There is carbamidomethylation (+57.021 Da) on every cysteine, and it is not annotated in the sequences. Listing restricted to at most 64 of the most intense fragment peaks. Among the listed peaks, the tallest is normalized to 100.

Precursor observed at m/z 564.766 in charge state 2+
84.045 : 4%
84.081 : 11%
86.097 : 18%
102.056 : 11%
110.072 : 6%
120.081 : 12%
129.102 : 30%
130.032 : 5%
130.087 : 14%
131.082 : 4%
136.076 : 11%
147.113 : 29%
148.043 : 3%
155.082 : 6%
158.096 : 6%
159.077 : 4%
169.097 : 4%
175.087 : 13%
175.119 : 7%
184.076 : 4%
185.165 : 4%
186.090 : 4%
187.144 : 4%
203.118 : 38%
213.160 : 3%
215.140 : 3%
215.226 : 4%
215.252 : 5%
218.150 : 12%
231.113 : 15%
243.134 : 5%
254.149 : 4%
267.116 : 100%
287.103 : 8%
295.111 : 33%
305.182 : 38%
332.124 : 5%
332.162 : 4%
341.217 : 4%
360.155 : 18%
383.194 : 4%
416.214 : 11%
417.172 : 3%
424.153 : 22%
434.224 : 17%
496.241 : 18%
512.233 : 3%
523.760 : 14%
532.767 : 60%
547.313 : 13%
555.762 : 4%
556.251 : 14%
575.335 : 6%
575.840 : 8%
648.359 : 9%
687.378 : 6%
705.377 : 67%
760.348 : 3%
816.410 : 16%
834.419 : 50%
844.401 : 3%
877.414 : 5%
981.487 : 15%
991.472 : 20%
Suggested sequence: M(+15.99)FEGTLESAK 0.99
Matched intensity: 74%
Organism: Ectocarpus siliculosus
Annotation: immonium E-18 84.045, immonium K-17 84.081, immonium L/I 86.097, immonium E 102.056, immonium F 120.081, y1-18 129.102, y1-17 130.087, int(GT-28) 131.082, y1 147.113, int(GT) 159.077, int(TL-28) 187.144, int(TL) 215.140, y2 218.150, b2-64 231.113, int(LE) 243.134, a2 267.116, b2 295.111, y3 305.182, b3-64 360.155, y4-18 416.214, b3 424.153, y4 434.224, precursor-64^2 532.767, y5 547.313, precursor-18^2 555.762, precursor-17^2 556.251, y6 648.359, y7 705.377, b7-64 760.348, y8-18 816.410, y8 834.419, y9 981.487

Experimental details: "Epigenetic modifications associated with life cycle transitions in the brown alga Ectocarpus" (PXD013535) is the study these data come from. The analysed material came from Ectocarpus siliculosus. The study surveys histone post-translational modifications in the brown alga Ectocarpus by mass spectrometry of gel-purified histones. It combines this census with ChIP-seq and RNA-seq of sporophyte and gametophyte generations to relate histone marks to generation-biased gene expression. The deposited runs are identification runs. Recorded for this sample: strain: Ec32; material: histones from isolated nuclei; extract: acid-extracted histones, SDS-PAGE gel band, protease digest. The protease used was trypsin. These are HCD spectra acquired on Q Exactive HF-X.